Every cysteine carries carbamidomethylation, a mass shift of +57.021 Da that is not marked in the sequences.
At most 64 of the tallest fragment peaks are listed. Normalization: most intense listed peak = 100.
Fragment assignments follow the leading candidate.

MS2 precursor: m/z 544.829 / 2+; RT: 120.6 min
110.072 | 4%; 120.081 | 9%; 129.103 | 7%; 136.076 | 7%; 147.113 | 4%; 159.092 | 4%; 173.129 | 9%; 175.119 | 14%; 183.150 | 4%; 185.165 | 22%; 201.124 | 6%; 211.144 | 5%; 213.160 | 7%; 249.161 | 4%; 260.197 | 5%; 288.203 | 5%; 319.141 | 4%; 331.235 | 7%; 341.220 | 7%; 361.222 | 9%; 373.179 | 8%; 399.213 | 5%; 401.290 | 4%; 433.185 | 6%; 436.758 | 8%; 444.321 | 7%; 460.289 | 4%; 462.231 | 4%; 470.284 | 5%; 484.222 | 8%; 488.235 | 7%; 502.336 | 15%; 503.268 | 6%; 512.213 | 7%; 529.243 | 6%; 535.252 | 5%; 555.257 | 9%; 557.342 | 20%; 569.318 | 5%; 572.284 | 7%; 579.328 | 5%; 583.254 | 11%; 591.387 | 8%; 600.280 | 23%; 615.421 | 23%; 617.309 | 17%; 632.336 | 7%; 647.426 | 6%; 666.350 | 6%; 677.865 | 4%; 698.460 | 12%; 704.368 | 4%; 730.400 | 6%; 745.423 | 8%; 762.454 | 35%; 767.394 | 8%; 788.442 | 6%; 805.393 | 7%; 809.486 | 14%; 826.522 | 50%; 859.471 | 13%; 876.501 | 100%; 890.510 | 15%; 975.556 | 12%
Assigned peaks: 120.081 [immonium F], 129.103 [y1-H2O], 147.113 [y1], 185.165 [a2], 213.160 [b2], 260.197 [y2], 319.141 [int. GNF], 331.235 [y3], 433.185 [int. NGNF], 444.321 [y4], 591.387 [y5], 745.423 [y7-NH3], 762.454 [y7], 859.471 [y8-NH3], 876.501 [y8], 975.556 [y9]
Top hit: LVNGNFLAIK
Est. probability: 99%
Mods: none
Formula: C51H85N13O13
Theoretical neutral mass: 1087.6390 Da
From protein: Coatomer alpha subunit, putative (BN1205_090650, B9QK32)
Location: 1199-1208
Protein's organism: Toxoplasma gondii
Residues whose order the peaks leave open: G4-N5

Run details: Species listed for the study: Homo sapiens and Toxoplasma gondii RH. Conditions of this sample: strain: RH AP2XII-1 mAID / AP2XI-2 mAID; material: infected human foreskin fibroblast cells; genotype: AP2XII-1 and AP2XI-2 conditional double knockdown (auxin-inducible degron); treatment: indole-3-acetic acid (AP2 depletion); time: 48 h; medium: DMEM with 10% fetal bovine serum. Proteins were cut into peptides with trypsin. Mass spectrometer: Q Exactive HF.